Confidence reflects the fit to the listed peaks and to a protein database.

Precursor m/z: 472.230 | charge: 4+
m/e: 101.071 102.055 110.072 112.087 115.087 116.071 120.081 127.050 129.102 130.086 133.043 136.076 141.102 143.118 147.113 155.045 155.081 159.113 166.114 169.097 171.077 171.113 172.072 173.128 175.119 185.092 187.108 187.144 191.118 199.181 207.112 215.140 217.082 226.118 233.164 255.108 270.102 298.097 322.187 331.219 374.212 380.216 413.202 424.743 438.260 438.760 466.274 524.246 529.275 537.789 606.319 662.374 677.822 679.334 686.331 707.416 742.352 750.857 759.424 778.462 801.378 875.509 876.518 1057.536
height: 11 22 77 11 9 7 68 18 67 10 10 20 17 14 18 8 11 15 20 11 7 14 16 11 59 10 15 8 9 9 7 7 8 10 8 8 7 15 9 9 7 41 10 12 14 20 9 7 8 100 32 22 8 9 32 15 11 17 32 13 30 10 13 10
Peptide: LGNTEC[Carbamidomethyl]HPEQFLERR [0.99]
Formula: C79H124N26O26S
Calculated mass: 1884.8901 Da
Cleavages seen: 9 of 14
Observed mass: 1884.891 Da
Assigned peaks:
mz,ion
175.119,y1
331.219,y2
166.114,y2++
424.743,y6++
537.789,y8++
606.319,y9++
686.331,y10++
750.857,y11++
801.378,y12++
171.113,b2
1057.536,y8-NH3
529.275,y8-NH3++
677.822,y10-NH3++
143.118,a2
172.072,int(GN)
270.102,int(C[Carbamidomethyl]H-CO)
298.097,int(C[Carbamidomethyl]H)
101.071,Q immonium
102.055,E immonium
110.072,H immonium
112.087,R-NH3 immonium
120.081,F immonium
133.043,C(cam) immonium

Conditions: Sample from Homo sapiens. Sample details: material: peripheral blood mononuclear cells; treatment: untreated control; extract: nuclear proteins; method: Q Exactive LC-MS/MS. Digestion enzyme: trypsin. Precursors were fragmented using HCD.